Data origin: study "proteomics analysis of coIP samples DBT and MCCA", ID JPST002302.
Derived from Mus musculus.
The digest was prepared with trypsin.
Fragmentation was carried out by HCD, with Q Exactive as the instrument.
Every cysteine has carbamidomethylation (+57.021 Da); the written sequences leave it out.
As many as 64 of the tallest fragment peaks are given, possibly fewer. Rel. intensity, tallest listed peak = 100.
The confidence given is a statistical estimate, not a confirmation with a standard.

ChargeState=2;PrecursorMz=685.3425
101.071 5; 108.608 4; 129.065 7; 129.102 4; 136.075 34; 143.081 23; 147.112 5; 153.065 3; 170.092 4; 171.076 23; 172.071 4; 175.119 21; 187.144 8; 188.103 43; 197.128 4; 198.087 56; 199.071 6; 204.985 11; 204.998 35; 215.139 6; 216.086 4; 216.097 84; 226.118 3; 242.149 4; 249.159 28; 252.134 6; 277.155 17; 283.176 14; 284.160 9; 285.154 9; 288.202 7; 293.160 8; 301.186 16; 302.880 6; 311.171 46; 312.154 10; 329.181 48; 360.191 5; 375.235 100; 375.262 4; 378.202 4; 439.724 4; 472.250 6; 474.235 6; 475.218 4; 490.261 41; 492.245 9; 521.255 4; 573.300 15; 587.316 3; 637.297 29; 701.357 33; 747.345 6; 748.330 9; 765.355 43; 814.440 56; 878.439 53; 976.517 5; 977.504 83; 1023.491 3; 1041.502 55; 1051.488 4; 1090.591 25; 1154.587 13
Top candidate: NTLYLQM[+15.9949]S[+27.9949]SLR 80% or NTLYLQM[+15.9949]SS[+27.9949]LR 10%
Neutral mass: 1368.670 Da
Fragment annotation for the first candidate: 101.071 imm. Q | 136.075 imm. Y | 175.119 y1+ | 187.144 int(TL-CO) | 188.103 a2+ | 197.128 int(TL-H2O) | 198.087 b2-H2O+ | 199.071 b2-NH3+ | 215.139 int(TL) | 216.097 b2+ | 242.149 int(LQ) | 249.159 int(LY-CO) | 277.155 int(LY) | 288.202 y2+ | 301.186 a3+ | 311.171 b3-H2O+ | 312.154 b3-NH3+ | 329.181 b3+ | 360.191 int(TLY-H2O) | 375.235 y3+ | 378.202 int(TLY) | 439.724 y7++ | 472.250 y4-H2O+ | 474.235 b4-H2O+ | 475.218 b4-NH3+ | 490.261 y4+ | 492.245 b4+ | 521.255 y8++ | 573.300 y5-CH4SO+ | 587.316 b5-H2O+ | 637.297 y5+ | 701.357 y6-CH4SO+ | 747.345 y6-H2O+ | 748.330 y6-NH3+ | 765.355 y6+ | 814.440 y7-CH4SO+ | 878.439 y7+ | 977.504 y8-CH4SO+ | 1023.491 y8-H2O+ | 1041.502 y8+ | 1090.591 y9-CH4SO+ | 1154.587 y9+